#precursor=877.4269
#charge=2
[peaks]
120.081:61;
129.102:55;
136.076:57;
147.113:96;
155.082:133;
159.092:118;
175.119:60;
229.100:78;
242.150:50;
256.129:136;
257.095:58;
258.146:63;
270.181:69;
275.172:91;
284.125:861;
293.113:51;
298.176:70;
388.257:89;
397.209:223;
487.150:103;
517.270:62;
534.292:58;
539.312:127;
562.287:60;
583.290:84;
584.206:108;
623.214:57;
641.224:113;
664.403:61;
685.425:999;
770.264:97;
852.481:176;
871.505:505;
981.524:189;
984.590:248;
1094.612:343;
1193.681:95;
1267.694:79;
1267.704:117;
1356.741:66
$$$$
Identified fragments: 147.113 y(1); 275.172 y(2); 388.257 y(3); 685.425 y(6); 871.505 y(7); 984.590 y(8); 1267.704 y(11); 257.095 b(2); 487.150 b(4); 584.206 b(5); 641.224 b(6); 770.264 b(7); 129.102 y(1)-H2O; 258.146 y(2)-NH3; 623.214 b(6)-H2O; 229.100 a(2); 155.082 internal PG; 242.150 internal LQ; 284.125 internal PGE; 298.176 internal PSL; 397.209 internal PGEL; 583.290 internal PGELW; 159.092 immonium W
Ranking: {"C[Pyro-carbamidomethyl]IDDPGELWPSLLQK": "75%", "something else": "25%"}

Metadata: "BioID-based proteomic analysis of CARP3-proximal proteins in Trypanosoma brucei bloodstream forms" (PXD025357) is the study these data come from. Sample: Trypanosoma brucei. Conditions of this sample: material: cells; time: bloodstream form. Proteins were digested with trypsin. Instrument | Q Exactive. Fragments with a clear isotope pattern were recalculated as singly charged ions.